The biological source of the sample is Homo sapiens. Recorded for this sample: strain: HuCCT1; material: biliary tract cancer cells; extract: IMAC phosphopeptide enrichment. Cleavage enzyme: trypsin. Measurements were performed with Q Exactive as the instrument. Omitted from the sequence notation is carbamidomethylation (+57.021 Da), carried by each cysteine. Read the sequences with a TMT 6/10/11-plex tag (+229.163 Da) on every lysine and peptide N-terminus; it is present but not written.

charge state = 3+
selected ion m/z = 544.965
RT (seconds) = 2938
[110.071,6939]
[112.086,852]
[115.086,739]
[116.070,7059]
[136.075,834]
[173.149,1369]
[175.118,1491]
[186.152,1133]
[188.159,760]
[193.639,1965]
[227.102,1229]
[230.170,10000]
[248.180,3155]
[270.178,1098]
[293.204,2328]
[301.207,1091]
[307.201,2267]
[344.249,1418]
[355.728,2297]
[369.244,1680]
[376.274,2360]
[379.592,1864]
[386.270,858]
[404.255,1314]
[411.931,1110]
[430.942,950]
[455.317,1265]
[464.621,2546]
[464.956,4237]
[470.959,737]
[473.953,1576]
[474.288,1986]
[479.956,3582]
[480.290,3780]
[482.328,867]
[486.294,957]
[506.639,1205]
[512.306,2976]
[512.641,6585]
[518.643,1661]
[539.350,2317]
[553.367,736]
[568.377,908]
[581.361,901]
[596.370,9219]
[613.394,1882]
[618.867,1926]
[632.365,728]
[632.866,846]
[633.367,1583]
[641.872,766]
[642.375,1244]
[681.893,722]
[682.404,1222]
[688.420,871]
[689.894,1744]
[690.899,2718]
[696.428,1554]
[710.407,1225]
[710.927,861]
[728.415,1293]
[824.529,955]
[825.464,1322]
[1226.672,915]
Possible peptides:
#1 RLGGPPKS(ph)GEP: 98%
Monoisotopic mass: 1631.8802 Da | Intensity explained: 37% | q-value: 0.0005 | Protein's organism: Homo sapiens | Neutral mass: 1631.873 Da | Stretches of unproven order: L2-G4, K7-E10
Fragment annotation:
  112.086 imm R-NH3
  116.070 y1
  193.639 b1++
  227.102 y2-H2O
  230.170 intact tag
  270.178 b3-NH3++
  307.201 b4++
  355.728 b5++
  386.270 b1
  404.255 b6++
  482.328 b2-NH3
  512.306 p-H3PO4+++
  539.350 b3-NH3
  596.370 b4-NH3
  613.394 b4
  728.415 y5-H3PO4
  825.464 y6-H3PO4